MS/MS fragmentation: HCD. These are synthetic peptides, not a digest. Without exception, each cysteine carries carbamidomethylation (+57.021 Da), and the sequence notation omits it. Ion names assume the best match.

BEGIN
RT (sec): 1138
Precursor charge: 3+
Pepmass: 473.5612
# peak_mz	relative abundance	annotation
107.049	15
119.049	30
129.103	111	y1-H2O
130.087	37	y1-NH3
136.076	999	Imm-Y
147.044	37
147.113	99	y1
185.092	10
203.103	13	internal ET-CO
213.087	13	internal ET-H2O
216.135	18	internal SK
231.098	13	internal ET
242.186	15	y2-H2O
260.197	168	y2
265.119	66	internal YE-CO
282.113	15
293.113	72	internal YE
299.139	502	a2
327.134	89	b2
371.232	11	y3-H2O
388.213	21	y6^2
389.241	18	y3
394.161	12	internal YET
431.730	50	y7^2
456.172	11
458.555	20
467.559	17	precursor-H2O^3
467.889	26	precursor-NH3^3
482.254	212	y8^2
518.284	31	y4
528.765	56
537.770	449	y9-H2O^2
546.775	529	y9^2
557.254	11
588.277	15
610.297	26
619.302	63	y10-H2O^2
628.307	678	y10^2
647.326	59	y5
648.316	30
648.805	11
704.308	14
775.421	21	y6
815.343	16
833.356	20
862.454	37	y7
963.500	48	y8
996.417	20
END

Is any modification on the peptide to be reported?
Modifications to report: none.

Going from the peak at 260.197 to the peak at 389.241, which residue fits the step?
gap=129.044; residue=glutamate (E); residue mass=129.043

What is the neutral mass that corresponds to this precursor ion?
Mass (neutral) 1417.662 Da, computed as (m/z − 1.00728) × 3.

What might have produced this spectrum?
YYETSKEEELK
ID confidence: high

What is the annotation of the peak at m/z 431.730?
The ion y7^2 accounts for m/z 431.730: the last 7 residues (SKEEELK), charge 2+.

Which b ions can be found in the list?
b2.

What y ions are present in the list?
y1, y2, y3, y4, y5, y6, y7, y8, y9 and y10.